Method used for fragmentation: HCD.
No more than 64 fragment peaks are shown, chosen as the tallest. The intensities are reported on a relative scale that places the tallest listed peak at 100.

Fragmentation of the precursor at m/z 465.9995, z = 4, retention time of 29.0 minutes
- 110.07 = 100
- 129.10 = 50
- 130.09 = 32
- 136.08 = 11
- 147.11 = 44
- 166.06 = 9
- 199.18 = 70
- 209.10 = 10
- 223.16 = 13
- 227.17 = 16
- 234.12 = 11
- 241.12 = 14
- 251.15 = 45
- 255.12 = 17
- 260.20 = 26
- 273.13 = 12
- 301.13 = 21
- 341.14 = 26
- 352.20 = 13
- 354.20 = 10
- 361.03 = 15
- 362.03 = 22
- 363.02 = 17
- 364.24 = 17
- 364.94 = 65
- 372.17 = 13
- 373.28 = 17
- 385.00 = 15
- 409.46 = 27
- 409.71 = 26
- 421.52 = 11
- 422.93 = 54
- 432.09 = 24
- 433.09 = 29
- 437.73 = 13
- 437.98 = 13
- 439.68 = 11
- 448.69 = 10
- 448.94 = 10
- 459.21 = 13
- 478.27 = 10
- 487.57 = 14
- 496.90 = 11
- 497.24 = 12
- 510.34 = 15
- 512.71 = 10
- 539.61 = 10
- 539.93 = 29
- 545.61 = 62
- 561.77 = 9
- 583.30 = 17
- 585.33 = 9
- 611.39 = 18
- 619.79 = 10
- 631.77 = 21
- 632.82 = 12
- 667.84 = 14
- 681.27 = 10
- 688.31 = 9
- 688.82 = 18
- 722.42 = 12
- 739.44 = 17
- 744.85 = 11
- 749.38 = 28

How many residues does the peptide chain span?
Peptide length = 16 residues.

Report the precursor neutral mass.
It comes to 1859.969 Da, via (m/z − 1.00728) × 4.

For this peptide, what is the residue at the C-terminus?
It is lysine (K).

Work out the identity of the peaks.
{"110.07": "imm H", "129.10": "y1-H2O", "130.09": "y1-NH3", "136.08": "imm Y", "147.11": "y1", "199.18": "a2", "209.10": "AH internal", "223.16": "LH-CO internal", "227.17": "b2", "251.15": "LH internal", "260.20": "y2", "273.13": "HY-CO internal", "301.13": "HY internal", "352.20": "THL internal", "364.24": "b3", "372.17": "HYA internal", "373.28": "y3", "409.46": "y14^4", "409.71": "y14^4 iso1", "437.73": "y15^4", "437.98": "y15^4 iso1", "496.90": "b13^3", "497.24": "b13^3 iso1", "510.34": "y4", "545.61": "y14^3", "561.77": "b10^2", "583.30": "y15^3", "611.39": "y5", "667.84": "y12^2", "722.42": "y6-NH3", "739.44": "y6", "744.85": "b13^2", "749.38": "y13^2"}

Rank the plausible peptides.
ILHYAHGDSQQTHLLK
Certainty: 0.99
Not ruled out: none close